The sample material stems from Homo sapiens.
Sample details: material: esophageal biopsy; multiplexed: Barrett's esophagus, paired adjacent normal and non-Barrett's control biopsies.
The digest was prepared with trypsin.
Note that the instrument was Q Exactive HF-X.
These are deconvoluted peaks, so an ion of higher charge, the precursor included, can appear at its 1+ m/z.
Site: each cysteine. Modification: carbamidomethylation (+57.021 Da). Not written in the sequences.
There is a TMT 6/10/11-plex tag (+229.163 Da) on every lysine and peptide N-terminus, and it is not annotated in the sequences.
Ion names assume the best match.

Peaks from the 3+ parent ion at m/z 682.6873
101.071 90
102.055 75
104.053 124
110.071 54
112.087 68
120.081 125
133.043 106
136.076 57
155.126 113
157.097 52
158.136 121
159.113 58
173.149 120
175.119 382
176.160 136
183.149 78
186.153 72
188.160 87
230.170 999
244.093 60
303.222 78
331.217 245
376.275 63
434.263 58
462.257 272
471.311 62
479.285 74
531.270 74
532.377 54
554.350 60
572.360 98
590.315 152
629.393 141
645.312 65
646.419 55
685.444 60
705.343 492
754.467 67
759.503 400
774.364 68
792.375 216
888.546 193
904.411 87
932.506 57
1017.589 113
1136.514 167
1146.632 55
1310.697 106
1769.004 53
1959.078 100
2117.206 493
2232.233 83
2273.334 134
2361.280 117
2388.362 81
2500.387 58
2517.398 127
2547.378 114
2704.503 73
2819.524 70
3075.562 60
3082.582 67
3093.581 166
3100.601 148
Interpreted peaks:
mz,ion
175.119,y1 +R
531.270,y4 +PVC
645.312,y5 +N
904.411,y7 +CV
471.311,b2 +QL
572.360,b3 +T
685.444,b4 +L
932.506,b6 +SC
554.350,b3-H2O
754.467,b5-H2O
101.071,immonium Q
112.087,immonium R-NH3
133.043,immonium C(cam)
230.170,whole tag
Potential peptides:
#1 QLTLSCPLCVNPVCR (0.90)
Modifications: only the fixed ones
Mass error: -1.1 ppm
Share of listed intensity explained: 27%
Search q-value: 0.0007
From protein: Ferrochelatase, mitochondrial (FECH, P22830)
Protein positions: 398-412
Protein's organism: Homo sapiens
Measured neutral mass: 2045.040 Da